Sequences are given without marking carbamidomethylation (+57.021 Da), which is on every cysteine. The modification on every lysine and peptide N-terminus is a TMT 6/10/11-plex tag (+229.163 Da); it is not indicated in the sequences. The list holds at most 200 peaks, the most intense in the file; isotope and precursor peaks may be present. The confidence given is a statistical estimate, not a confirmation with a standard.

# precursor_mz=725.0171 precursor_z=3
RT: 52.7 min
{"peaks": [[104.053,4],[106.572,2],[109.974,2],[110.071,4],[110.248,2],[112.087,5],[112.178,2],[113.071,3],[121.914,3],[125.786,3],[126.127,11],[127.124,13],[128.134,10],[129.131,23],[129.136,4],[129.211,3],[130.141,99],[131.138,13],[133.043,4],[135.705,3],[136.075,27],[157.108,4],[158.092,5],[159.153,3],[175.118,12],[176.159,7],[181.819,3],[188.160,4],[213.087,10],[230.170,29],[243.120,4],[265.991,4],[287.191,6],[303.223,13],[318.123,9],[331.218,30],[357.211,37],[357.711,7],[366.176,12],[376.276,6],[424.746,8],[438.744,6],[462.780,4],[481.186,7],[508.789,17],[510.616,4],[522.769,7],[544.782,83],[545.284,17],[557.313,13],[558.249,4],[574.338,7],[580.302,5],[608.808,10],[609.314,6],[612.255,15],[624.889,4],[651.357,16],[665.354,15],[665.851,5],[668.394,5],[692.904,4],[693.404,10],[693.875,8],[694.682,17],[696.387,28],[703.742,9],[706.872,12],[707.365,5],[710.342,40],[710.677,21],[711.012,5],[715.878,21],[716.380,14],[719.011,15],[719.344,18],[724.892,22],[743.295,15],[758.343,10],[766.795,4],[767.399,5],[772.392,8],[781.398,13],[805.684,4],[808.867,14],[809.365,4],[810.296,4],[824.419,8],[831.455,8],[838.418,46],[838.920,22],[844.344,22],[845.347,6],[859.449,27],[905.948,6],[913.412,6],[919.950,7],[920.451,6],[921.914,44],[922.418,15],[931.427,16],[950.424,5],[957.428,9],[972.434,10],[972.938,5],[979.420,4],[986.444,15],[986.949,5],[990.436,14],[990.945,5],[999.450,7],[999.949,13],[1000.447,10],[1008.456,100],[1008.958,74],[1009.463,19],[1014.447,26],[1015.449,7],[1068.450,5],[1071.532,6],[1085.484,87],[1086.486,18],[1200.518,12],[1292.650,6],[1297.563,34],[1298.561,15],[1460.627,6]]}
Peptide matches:
1) TPERYPDAGLTMNYCR: 99%
Modified residues: only the fixed ones; Molecular formula: C90[13C]4H146N25[15N]O29S2; Monoisotopic mass: 2172.0295 Da; Mass error: -0.0 ppm; Matched intensity: 64%; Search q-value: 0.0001; Protein: Plasminogen (PLG, A0ABI7ZLQ3); Order not fixed by the main ion series: P2-E3
Matched peaks: 175.12 y1, 612.26 y4, 743.30 y5, 844.34 y6, 957.43 y7, 1014.45 y8, 1085.48 y9, 1200.52 y10, 1297.56 y11, 1460.63 y12, 808.87 y13++, 921.91 y15++, 331.22 b1, 557.31 b3, 357.21 b4++, 438.74 b5++, 544.78 b7++, 580.30 b8++, 608.81 b9++, 665.35 b10++, 715.88 b11++, 781.40 b12++, 838.42 b13++, 919.95 b14++, 157.11 y1-H2O, 158.09 y1-NH3, 318.12 y2-NH3, 481.19 y3-NH3, 1068.45 y9-NH3, 913.41 y15-NH3++, 696.39 b4-NH3, 859.45 b5-NH3, 1071.53 b7-NH3, 706.87 b11-H2O++, 707.37 b11-NH3++, 772.39 b12-H2O++, 303.22 a1, 719.01 parent-H2O+++, 213.09 PD internal, 758.34 PERYPD internal, 104.05 imm(M), 112.09 imm(R-NH3), 133.04 imm(C(cam)), 136.08 imm(Y), 230.17 tag ion, 126.13 reporter ion, 127.12 reporter ion, 128.13 reporter ion, 129.13 reporter ion, 129.14 reporter ion, 130.14 reporter ion, 131.14 reporter ion, 357.71 b4++ isotope, 545.28 b7++ isotope, 609.31 b9++ isotope, 665.85 b10++ isotope, 716.38 b11++ isotope, 719.34 parent-H2O+++ isotope, 809.37 y13++ isotope, 838.92 b13++ isotope, 845.35 y6 isotope, 920.45 b14++ isotope, 922.42 y15++ isotope, 1015.45 y8 isotope, 1086.49 y9 isotope, 1298.56 y11 isotope

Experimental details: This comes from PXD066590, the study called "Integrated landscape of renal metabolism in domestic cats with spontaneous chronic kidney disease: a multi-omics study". Organism(s): Felis catus. Conditions of this sample: material: kidney medulla. Digest: trypsin. Instrument = Orbitrap Fusion Lumos.